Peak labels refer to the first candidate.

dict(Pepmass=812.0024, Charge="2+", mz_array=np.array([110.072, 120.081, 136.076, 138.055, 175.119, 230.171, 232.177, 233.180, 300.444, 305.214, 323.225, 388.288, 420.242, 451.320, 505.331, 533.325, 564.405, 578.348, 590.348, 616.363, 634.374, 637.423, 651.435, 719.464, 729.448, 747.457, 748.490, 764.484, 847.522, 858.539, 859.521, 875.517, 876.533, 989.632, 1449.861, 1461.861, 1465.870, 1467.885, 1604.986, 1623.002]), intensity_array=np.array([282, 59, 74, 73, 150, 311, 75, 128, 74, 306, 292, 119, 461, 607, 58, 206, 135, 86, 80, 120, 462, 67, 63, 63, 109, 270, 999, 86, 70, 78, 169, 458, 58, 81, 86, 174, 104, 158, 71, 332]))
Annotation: y1 = 451.320; y2 = 564.405; y3 = 651.435; y4 = 748.490; y6 = 989.632; b1 = 420.242; b2 = 533.325; b3 = 634.374; b4 = 747.457; b5 = 875.517; y5-H2O = 858.539; y5-NH3 = 859.521; b3-H2O = 616.363; b4-H2O = 729.448; a2 = 505.331; a4 = 719.464; a5 = 847.522; precursor = 1623.002; whole tag = 305.214
Candidate: (+304.21)-DLTIQPSLK(+304.21) (prob. 99%)
Precursor mass error: +0.2 ppm
Order not fixed by the main ion series: none

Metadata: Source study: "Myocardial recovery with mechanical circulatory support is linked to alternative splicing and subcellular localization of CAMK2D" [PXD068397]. Derived from Homo sapiens. Digestion: trypsin. Tandem mass spectra were obtained on Q Exactive HF-X. Charge deconvolution was applied to those fragments whose charge was readable.